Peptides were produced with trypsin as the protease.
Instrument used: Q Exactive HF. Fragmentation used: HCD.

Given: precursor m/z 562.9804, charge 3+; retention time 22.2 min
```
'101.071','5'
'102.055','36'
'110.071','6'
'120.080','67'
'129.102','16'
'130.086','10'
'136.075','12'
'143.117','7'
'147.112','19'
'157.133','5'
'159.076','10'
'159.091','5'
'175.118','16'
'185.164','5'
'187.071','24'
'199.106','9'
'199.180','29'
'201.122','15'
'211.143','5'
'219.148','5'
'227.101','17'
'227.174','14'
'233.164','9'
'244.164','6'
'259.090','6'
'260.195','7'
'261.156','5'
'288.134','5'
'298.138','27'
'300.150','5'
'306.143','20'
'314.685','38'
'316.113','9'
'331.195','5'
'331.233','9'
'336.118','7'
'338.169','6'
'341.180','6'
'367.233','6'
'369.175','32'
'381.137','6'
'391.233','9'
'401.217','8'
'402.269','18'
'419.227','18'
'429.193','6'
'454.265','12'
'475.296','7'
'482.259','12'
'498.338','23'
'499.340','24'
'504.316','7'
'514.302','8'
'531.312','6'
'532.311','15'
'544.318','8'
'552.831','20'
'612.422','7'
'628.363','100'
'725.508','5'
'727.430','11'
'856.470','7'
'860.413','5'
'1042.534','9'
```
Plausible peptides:
  ILSAFIGEEVPEAALK, probability 0.99
Modifications: none
Calculated mass: 1685.9240 Da
Precursor error: -2.7 ppm
Backbone bonds with an ion: 11 of 15
Precursor neutral mass: 1685.919 Da
Residues the ladder does not order: S3-F5, G7-E8
Annotation: immonium E (102.055) | immonium F (120.080) | y1-H2O+ (129.102) | y1-NH3+ (130.086) | y1+ (147.112) | internal-SA (159.076) | internal-GE (187.071) | internal-PE-CO (199.106) | a2+ (199.180) | internal-LS (201.122) | internal-PE (227.101) | b2+ (227.174) | internal-FI-CO (233.164) | internal-EE (259.090) | y2+ (260.195) | internal-FI (261.156) | internal-SAF-H2O (288.134) | internal-PEA (298.138) | internal-SAF (306.143) | y6++ (314.685) | internal-GEE (316.113) | y3+ (331.233) | b4-H2O+ (367.233) | internal-PEAA (369.175) | y4+ (402.269) | internal-LSAF (419.227) | internal-IGEE (429.193) | internal-PEAAL (482.259) | a5+ (504.316) | b5-H2O+ (514.302) | y5+ (531.312) | b5+ (532.311) | y6+ (628.363) | y7+ (727.430) | y8+ (856.470) | y10+ (1042.534)